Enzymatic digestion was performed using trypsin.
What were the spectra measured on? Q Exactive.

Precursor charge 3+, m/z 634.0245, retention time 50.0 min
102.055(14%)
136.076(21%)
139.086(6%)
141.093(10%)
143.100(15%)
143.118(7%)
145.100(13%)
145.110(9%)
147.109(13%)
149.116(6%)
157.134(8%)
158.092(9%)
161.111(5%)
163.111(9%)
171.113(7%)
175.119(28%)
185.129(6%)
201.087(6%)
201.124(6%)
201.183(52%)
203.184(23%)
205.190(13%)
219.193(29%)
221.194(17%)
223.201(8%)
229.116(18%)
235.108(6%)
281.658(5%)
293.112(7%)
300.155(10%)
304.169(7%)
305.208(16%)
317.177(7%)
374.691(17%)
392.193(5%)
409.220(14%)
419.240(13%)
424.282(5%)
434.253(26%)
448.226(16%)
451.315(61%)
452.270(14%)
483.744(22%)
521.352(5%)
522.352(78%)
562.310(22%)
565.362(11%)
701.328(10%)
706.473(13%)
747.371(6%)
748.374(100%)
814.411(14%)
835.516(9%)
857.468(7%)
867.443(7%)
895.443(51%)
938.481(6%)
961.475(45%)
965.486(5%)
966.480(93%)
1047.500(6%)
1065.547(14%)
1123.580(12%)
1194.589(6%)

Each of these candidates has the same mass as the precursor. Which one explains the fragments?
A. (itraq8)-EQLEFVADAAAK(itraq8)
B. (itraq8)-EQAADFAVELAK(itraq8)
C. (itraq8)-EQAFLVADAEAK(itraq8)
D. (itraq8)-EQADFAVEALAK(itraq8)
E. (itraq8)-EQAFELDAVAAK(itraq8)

The answer is (itraq8)-EQADFAVEALAK(itraq8), option D. The counts of b and y ions that match are 4 for A, 5 for B, 5 for C, 11 for D and 4 for E.

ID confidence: high
Assigned peaks: 102.055 immonium E, 143.118 AV-CO internal, 157.134 AL-CO internal, 171.113 AV internal, 185.129 AL internal, 201.087 EA internal, 201.124 VE-CO internal, 229.116 VE internal, 300.155 AVE internal, 305.208 whole tag, 434.253 b1, 451.315 y1, 522.352 y2, 562.310 b2, 706.473 y4, 748.374 b4, 835.516 y5, 867.443 a5, 895.443 b5, 938.481 a6, 966.480 b6, 1065.547 b7, 1194.589 b8